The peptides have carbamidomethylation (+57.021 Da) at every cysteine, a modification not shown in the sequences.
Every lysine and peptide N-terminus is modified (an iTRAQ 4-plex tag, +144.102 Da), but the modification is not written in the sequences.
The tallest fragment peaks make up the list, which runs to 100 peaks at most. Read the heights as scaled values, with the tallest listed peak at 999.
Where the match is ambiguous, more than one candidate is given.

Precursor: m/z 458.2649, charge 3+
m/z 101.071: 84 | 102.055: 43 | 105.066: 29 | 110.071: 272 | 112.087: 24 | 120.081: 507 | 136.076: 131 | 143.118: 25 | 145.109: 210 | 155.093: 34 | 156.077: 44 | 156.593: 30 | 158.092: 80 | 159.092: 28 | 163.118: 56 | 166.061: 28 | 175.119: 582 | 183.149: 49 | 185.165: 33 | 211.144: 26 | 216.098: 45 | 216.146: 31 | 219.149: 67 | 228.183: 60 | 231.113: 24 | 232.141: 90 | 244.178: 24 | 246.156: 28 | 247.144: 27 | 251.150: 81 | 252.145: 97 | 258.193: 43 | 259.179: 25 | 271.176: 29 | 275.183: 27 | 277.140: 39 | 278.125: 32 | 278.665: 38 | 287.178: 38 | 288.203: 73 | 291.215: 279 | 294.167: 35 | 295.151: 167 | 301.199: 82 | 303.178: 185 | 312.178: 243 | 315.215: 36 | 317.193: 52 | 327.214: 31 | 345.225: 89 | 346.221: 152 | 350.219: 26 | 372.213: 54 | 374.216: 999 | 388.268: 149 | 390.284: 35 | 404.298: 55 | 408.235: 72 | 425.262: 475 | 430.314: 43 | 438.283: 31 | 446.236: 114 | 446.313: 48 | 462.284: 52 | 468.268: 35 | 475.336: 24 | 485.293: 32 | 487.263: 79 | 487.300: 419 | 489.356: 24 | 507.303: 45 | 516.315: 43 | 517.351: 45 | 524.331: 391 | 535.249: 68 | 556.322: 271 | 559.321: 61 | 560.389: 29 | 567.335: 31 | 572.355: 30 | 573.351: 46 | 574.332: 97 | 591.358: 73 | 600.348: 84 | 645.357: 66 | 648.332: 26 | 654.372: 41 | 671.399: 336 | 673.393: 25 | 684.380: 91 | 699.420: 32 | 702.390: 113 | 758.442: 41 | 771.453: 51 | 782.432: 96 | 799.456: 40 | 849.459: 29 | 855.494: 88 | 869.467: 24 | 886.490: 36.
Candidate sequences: {"SAALSQFVIHR": "very high, 99%"}
Molecular formula: C59[13C]3H101N18[15N]O16
Intensity explained: 66%
Bonds covered: 10 of 10
Protein match: Probable phospholipid-transporting ATPase IIA (Atp9a, O70228)
Species: Mus musculus
Order taken from the database: none
Assignments: y1 +R = 175.119; y2 +H = 312.178; y2 2+ = 156.593; y3 +I = 425.262; y4 +V = 524.331; y5 +F = 671.399; y6 +Q = 799.456; y7 +S = 886.490; b1 +S = 232.141; b2 +A = 303.178; b3 +A = 374.216; b4 +L = 487.300; b5 +S = 574.332; b6 +Q = 702.390; b7 +F = 849.459; y1-NH3 = 158.092; y2-H2O = 294.167; y2-NH3 = 295.151; y3-NH3 = 408.235; y4-NH3 = 507.303; y5-NH3 = 654.372; y6-NH3 = 782.432; y7-NH3 = 869.467; b5-H2O = 556.322; b6-H2O = 684.380; a2 = 275.183; a3 = 346.221; internal SQ = 216.098; internal FV-CO = 219.149; internal FV = 247.144; internal IH = 251.150; internal VIH = 350.219; Q immonium = 101.071; H immonium = 110.071; R-NH3 immonium = 112.087; F immonium = 120.081; whole tag = 145.109

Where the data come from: The analysed material came from Mus musculus. Recorded for this sample: material: sperm; itraq mix: Cmtm4 knockout and wild type. Protein cleavage by trypsin. Note that the instrument was Q Exactive.